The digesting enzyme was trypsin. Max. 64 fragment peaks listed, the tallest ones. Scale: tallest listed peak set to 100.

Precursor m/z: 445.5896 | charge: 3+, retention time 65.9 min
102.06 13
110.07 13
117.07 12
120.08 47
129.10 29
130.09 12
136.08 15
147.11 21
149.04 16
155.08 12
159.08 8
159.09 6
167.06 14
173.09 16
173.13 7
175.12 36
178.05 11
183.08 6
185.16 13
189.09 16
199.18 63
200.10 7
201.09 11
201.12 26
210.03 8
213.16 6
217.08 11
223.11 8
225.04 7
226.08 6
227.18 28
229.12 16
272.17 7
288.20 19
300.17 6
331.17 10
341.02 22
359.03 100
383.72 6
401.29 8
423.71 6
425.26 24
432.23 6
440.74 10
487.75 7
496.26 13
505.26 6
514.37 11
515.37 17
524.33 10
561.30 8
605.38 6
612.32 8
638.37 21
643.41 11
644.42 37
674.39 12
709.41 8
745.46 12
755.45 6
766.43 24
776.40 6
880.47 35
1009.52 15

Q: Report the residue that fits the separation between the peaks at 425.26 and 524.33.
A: The gap equals 99.07 and corresponds to valine (V), which has a residue mass of 99.07.

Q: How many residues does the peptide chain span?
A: 12 residues.

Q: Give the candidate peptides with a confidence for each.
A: LLVENGANVHIR (firm)

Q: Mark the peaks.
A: 199.18: a(2) | 175.12: y(1) | 880.47: y(8) | 227.18: b(2) | 766.43: y(7) | 425.26: y(3) | 638.37: y(5) | 288.20: y(2) | 1009.52: y(9) | 496.26: y(9)-H2O^2+ | 102.06: immonium E | 110.07: immonium H | 524.33: y(4) | 440.74: y(8)^2+ | 709.41: y(6) | 505.26: y(9)^2+ | 432.23: y(8)-NH3^2+ | 383.72: y(7)^2+

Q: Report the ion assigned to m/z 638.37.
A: m/z 638.37 is due to y(5), that is, the last 5 residues (NVHIR), charge 1+.

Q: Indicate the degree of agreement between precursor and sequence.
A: Theoretical m/z 445.5895; mass error +0.3 ppm.